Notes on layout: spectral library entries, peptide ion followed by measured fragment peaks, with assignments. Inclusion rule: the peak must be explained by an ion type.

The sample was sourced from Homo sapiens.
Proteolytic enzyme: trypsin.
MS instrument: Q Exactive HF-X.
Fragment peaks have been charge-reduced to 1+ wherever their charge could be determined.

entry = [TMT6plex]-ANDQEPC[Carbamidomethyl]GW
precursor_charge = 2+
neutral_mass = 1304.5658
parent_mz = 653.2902
# M/Z  RA %  assignment
102.055  30  imm. E
133.043  15  imm. C(cam)
159.092  21  imm. W
205.098  20  y1
230.171  100  tag ion
262.120  22  y2
301.208  12  b1
315.113  13  PC[Carbamidomethyl]G internal
422.150  13  y3
530.279  72  b3
658.338  37  b4
759.387  34  a5
787.381  53  b5
Probability: 99%

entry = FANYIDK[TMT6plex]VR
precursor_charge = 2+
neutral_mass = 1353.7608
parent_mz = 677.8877
# M/Z  RA %  assignment
120.081  100  imm. F
136.076  18  imm. Y
158.093  10  y1-17
175.119  61  y1
186.088  7  AN internal
191.118  38  a2
219.113  31  b2
230.171  91  tag ion
333.157  33  b3
614.420  10  y3-17
631.447  67  y3
729.448  15  y4-17
746.475  12  y4
842.532  7  y5-17
859.559  11  y5
1022.623  15  y6
1119.639  9  y7-17
1136.666  26  y7
1207.703  23  y8
1354.772  57  precursor
Probability: 99%